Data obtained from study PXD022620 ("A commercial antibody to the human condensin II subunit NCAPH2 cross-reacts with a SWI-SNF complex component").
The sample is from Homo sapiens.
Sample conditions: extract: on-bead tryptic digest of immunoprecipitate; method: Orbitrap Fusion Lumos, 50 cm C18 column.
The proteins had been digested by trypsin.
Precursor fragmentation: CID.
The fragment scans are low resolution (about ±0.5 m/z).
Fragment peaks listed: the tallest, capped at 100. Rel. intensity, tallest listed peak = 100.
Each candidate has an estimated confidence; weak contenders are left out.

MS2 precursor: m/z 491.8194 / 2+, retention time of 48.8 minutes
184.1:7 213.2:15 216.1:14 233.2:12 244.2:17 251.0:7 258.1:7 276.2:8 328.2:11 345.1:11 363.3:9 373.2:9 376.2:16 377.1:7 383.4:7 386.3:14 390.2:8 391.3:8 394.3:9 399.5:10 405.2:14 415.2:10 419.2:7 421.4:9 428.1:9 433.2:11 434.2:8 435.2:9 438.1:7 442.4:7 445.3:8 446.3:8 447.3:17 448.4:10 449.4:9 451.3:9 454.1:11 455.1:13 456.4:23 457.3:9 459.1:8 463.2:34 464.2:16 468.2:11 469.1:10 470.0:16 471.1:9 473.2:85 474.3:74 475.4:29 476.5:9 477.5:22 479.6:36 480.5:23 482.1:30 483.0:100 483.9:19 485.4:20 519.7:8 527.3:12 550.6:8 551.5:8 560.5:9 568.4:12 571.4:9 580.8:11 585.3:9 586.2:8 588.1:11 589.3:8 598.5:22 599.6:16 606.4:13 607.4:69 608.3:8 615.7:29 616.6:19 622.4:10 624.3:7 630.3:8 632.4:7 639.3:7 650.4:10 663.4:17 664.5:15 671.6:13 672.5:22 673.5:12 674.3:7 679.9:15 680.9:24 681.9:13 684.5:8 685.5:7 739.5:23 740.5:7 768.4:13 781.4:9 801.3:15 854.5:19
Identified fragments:
244.2 → y2+
456.4 → y4+
571.4 → y5+
684.5 → y6+
854.5 → y8+
527.3 → b5+
739.5 → b7+
394.3 → b4-H2O+
483.0 → precursor-H2O++
457.3 → y4+ iso1
740.5 → b7+ iso1
Rank 1: KGLLDVLPK
How sure: high
Cleavages seen: 5 of 8
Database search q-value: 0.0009
From protein: E3 ubiquitin-protein ligase UBR5 (UBR5, O95071)
Species: Homo sapiens
Neutral mass: 981.624 Da